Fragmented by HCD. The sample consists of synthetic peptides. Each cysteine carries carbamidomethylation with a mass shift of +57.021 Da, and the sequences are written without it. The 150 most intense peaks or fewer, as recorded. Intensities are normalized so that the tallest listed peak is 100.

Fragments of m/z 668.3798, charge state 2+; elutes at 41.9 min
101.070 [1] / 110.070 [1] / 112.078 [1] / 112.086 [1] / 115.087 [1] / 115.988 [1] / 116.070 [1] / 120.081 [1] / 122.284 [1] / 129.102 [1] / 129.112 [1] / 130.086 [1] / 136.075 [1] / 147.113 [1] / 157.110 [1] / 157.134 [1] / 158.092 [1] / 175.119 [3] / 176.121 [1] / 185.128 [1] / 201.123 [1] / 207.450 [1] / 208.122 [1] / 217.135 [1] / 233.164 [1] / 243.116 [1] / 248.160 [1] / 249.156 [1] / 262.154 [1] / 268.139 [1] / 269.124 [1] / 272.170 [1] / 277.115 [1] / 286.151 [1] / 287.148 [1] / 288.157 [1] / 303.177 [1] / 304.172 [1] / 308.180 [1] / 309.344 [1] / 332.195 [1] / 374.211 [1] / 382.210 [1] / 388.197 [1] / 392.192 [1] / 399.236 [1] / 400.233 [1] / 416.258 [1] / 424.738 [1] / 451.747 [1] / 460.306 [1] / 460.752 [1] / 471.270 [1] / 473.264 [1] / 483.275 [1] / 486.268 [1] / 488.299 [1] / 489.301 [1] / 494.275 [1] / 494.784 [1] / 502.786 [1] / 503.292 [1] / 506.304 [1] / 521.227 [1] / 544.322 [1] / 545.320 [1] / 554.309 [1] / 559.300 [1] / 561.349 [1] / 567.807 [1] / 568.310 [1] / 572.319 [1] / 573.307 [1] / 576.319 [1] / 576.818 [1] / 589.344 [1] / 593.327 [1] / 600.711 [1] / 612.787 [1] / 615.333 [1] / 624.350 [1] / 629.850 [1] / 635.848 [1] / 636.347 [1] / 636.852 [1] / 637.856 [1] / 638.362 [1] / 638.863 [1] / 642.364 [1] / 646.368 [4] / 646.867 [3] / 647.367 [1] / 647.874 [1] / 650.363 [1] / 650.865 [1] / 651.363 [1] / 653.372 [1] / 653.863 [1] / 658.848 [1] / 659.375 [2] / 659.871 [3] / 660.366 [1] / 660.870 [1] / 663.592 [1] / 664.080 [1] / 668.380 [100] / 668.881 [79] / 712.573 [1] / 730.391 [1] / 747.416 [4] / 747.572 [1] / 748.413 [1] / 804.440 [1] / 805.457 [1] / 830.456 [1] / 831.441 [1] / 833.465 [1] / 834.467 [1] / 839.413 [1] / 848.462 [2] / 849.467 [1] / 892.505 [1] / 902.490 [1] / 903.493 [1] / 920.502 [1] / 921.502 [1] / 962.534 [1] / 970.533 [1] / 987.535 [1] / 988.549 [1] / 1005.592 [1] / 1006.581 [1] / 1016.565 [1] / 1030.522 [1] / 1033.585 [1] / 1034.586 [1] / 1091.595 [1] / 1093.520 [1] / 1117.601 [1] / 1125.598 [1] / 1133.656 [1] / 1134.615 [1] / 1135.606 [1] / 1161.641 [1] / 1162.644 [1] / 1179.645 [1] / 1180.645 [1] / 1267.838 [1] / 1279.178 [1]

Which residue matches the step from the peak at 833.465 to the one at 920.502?
The gap amounts to 87.037; the matching residue is serine (S) at residue mass 87.032.

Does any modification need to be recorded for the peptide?
No modification to report.

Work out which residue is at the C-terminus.
Arginine, i.e. R.

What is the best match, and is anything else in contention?
ALFRTPFSLQR
Assignment confidence: 99%
Alternatives: nothing close

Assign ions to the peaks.
101.070 immonium Q
112.086 immonium R-NH3
120.081 immonium F
129.112 immonium R
157.110 y1-H2O
157.134 a2
158.092 y1-NH3
175.119 y1
176.121 y1 13C
185.128 b2
201.123 int SL
286.151 y2-NH3
303.177 y2
332.195 b3
374.211 y6²⁺
399.236 y3-NH3
416.258 y3
424.738 y7²⁺
451.747 b8-H2O²⁺
460.306 a4
460.752 b8²⁺
471.270 b4-NH3
486.268 y4-NH3
488.299 b4
489.301 b4 13C
494.275 y8-NH3²⁺
502.786 y8²⁺
503.292 y4
561.349 a5
567.807 y9-NH3²⁺
568.310 y9-NH3²⁺ 13C
572.319 b5-NH3
573.307 int PFSLQ
576.319 y9²⁺
576.818 y9²⁺ 13C
589.344 b5
624.350 y10-NH3²⁺
650.363 y5
659.375 parent-H2O²⁺
659.871 parent-NH3²⁺
668.380 parent²⁺
668.881 parent²⁺ 13C
730.391 y6-NH3
747.416 y6
748.413 y6 13C
830.456 y7-H2O
831.441 y7-NH3
833.465 b7
834.467 b7 13C
848.462 y7
849.467 y7 13C
892.505 a8
902.490 b8-H2O
903.493 b8-H2O 13C
920.502 b8
921.502 b8 13C
987.535 y8-NH3
1005.592 a9
1016.565 b9-NH3
1033.585 b9
1034.586 b9 13C
1134.615 y9-NH3
1161.641 b10
1162.644 b10 13C

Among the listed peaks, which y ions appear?
y1, y2, y3, y4, y5, y6, y7, y8 and y9.

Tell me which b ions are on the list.
b2, b3, b4, b5, b7, b8, b9 and b10.